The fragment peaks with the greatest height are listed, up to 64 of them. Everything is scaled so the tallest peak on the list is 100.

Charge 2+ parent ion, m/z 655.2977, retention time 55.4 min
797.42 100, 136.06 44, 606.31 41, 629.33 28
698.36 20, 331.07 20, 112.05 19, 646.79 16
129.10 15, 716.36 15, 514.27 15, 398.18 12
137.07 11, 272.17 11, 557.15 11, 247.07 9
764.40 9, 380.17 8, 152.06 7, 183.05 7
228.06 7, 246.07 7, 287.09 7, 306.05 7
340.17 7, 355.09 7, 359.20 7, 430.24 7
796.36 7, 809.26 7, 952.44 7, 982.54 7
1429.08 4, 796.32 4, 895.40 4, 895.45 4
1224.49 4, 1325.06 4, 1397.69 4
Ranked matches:
1. DNGKVS[Phospho]AQASPR	99%
Mods: phosphorylation on S6 | Chemical formula: C49H85N18O22P | Calculated monoisotopic mass: 1308.5823 Da | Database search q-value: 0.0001 | Neutral mass: 1308.581 Da | Residues the ladder does not order: D1-G3, A7-Q8, P11-R12
Annotated peaks:
272.17 → y2
287.09 → b3
359.20 → y3
430.24 → y4
514.27 → b5
606.31 → precursor-98^2+
629.33 → y6
646.79 → precursor-17^2+
698.36 → y7-98
797.42 → y8-98
895.40 → y8
982.54 → y10-98

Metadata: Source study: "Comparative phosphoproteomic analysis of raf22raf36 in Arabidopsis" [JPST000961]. Sample organism: Arabidopsis thaliana. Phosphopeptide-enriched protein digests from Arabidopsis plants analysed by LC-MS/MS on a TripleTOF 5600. Digestion was done with trypsin. Data acquired on TripleTOF 5600.